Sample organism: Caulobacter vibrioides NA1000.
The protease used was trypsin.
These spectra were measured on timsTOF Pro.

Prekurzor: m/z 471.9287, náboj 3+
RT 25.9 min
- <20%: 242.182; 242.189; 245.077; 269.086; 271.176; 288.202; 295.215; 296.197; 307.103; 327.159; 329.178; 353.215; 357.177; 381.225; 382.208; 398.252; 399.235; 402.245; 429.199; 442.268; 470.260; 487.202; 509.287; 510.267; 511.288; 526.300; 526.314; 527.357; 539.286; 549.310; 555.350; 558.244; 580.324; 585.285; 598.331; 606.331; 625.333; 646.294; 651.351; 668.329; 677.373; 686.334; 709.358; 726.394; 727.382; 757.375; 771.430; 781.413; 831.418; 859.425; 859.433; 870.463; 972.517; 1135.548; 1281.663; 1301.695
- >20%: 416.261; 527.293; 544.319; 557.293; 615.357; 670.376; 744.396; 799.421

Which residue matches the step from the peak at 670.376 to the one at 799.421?
Observed difference: 129.045. Matching residue: glutamate (E). Residue mass: 129.043.

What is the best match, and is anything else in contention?
IKAELDEAQQLR
Probability: 0.99

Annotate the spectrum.
242.189,b2
245.077,int. DE
271.176,y2-NH3
288.202,y2
295.215,b3-H2O
296.197,b3-NH3
398.252,y3-H2O
399.235,y3-NH3
416.261,y3
429.199,int. AELD
442.268,b4
487.202,int. ELDE
527.293,y4-NH3
527.357,a5
544.319,y4
555.350,b5
598.331,y5-NH3
615.357,y5
670.376,b6
726.394,y6-H2O
727.382,y6-NH3
744.396,y6
781.413,b7-H2O
799.421,b7
859.425,y7
870.463,b8
972.517,y8

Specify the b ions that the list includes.
b2, b4, b5, b6, b7 and b8.

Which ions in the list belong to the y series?
y2, y3, y4, y5, y6, y7 and y8.

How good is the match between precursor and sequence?
Taking 471.9281 as the calculated m/z, the error equals +1.4 ppm.